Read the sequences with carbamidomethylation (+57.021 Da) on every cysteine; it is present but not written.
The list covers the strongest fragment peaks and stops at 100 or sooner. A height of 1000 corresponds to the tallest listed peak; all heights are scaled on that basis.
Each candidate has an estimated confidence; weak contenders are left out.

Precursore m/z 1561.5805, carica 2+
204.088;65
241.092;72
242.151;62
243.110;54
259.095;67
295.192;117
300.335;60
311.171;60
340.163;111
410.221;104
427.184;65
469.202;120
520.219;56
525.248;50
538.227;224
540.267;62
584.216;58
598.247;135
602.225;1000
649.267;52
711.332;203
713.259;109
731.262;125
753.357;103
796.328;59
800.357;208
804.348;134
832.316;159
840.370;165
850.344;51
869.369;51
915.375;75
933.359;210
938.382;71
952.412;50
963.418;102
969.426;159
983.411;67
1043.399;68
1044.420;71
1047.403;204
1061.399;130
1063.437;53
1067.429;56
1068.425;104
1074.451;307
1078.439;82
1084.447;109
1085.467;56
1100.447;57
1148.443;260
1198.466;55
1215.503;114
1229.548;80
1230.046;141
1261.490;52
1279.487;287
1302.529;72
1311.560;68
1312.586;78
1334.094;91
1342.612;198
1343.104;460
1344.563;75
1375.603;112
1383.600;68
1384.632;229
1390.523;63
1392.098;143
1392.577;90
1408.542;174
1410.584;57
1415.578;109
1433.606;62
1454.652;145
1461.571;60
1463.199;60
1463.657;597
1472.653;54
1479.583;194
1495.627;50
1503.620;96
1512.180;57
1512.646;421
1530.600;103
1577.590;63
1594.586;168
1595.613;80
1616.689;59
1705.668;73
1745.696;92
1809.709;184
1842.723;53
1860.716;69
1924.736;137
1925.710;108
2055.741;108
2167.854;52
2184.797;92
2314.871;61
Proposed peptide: GNS(+79.97)VEELEEMDSQDAEMTNTTEPM(+15.99)DHS, 0.99
Modified residues: phosphorylation on S3 and oxidation on M24
Chemical formula: C118H185N32O59PS3
Cleavages seen: 15 of 26
Measured neutral mass: 3121.146 Da
Order not shown by the fragments: G1-E8, S12-Q13, P23-D25, H26-S27
Peak annotations: 241.092 -> b3-H3PO4 | 243.110 -> y2 | 340.163 -> b4-H3PO4 | 469.202 -> b5-H3PO4 | 538.227 -> y5-CH4SO | 584.216 -> y5-H2O | 598.247 -> b6-H3PO4 | 602.225 -> y5 | 711.332 -> b7-H3PO4 | 713.259 -> y6-H2O | 731.262 -> y6 | 832.316 -> y7 | 840.370 -> b8-H3PO4 | 933.359 -> y8 | 969.426 -> b9-H3PO4 | 983.411 -> y9-CH4SO | 1047.403 -> y9 | 1084.447 -> y10-CH4SO | 1100.447 -> b10-H3PO4 | 1148.443 -> y10 | 1215.503 -> b11-H3PO4 | 1261.490 -> y11-H2O | 1279.487 -> y11 | 1302.529 -> b12-H3PO4 | 1390.523 -> y12-H2O | 1408.542 -> y12 | 1415.578 -> y13-CH4SO | 1461.571 -> y13-H2O | 1479.583 -> y13 | 1530.600 -> y14-CH4SO | 1577.590 -> y14-NH3 | 1594.586 -> y14 | 1745.696 -> b16-H3PO4 | 1809.709 -> y16 | 1860.716 -> y17-CH4SO | 1924.736 -> y17 | 2055.741 -> y18 | 2184.797 -> y19

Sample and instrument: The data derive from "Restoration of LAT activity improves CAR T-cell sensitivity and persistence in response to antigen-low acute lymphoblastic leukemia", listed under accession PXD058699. Sample source (organism): Homo sapiens. Protease for the digest: trypsin. Acquired on Q Exactive HF-X with HCD.